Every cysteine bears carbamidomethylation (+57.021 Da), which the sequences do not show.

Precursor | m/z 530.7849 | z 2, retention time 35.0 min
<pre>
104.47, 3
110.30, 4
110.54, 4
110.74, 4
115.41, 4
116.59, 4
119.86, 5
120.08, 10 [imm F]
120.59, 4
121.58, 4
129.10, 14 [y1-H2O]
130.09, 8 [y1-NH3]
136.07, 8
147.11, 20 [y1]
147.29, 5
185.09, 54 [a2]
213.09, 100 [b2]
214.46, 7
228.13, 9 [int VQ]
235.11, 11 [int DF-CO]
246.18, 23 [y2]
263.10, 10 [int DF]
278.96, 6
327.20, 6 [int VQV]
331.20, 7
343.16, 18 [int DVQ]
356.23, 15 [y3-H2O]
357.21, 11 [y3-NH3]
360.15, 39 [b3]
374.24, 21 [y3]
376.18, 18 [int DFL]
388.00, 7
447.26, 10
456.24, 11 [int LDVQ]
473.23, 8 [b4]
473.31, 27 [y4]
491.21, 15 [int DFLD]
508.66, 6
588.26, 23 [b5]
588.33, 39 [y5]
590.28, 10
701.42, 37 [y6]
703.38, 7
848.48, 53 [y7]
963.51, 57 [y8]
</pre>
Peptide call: PDFLDVQVK (prob. 0.99)
Modified residues: none; Calculated monoisotopic mass: 1059.5601 Da; Error: -4.5 ppm; Intensity explained: 86%; Cleavages seen: 8 of 8; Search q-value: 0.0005; Protein match: DNA-directed RNA polymerase subunit beta (rpoB, A5FIJ3); Species: Flavobacterium johnsoniae; Termini: one end was not made by the enzyme

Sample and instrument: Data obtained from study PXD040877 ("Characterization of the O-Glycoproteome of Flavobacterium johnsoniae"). organism=Flavobacterium johnsoniae UW101. The enzyme used for digestion was trypsin. The measurements were made on Orbitrap Fusion Lumos.